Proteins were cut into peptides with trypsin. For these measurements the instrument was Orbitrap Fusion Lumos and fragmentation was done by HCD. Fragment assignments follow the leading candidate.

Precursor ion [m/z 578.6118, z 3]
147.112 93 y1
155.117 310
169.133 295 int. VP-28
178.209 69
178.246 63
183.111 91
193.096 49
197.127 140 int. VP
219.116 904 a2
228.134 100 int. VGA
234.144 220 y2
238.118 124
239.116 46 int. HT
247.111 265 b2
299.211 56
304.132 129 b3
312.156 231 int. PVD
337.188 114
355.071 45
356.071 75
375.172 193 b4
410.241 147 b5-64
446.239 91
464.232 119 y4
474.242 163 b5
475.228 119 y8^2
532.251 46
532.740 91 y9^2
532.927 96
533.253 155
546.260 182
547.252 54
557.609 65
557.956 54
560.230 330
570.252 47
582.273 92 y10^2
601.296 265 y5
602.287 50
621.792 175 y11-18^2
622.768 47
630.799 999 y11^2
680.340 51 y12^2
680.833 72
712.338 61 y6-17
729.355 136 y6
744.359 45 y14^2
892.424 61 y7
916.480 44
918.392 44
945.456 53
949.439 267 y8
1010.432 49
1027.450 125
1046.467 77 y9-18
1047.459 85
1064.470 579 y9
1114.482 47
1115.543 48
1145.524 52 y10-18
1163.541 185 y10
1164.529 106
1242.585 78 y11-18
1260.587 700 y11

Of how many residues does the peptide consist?
Length: 16 residues.

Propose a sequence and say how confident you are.
M[Oxidation]VGAVPVDGYQHTESK (confidence 0.99)

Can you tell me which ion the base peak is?
Ion: y11^2. m/z: 630.799. Corresponds to the last 11 residues (PVDGYQHTESK), charge 2+.

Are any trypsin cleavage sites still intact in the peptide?
No.

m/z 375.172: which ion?
mz=375.172; ion=b4; description=the first 4 residues (MVGA), charge 1+